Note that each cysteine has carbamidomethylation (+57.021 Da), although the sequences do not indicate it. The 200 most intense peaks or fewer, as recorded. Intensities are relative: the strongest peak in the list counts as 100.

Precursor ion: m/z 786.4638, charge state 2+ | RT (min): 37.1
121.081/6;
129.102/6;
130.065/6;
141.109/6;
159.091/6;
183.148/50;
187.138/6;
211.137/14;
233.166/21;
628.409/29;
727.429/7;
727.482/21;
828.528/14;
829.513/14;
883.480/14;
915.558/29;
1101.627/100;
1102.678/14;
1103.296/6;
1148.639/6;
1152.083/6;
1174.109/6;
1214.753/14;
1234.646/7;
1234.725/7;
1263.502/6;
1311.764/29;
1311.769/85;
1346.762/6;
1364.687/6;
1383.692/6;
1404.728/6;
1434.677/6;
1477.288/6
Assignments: y_1-H2O (129.102) | immonium W (159.091) | a_2 (233.166) | y_6 (628.409) | y_7 (727.482) | y_8 (828.528) | y_9 (915.558) | y_10 (1101.627) | y_12 (1311.769)
ID: FIPLWSTVPISALK
Probability correct: 90%
Next best: none in contention
Monoisotopic mass: 1570.9123 Da
Precursor error: +0.5 ppm
Intensity explained: 54%
Measured neutral mass: 1570.913 Da
Residues whose order the peaks leave open: F1-I2, P3-L4, P9-K14

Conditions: Sample details: organism: Schwanniomyces etchellsii; strain: CECT 11406; material: yeast cells. Digestion: trypsin. Measured on TripleTOF 6600+.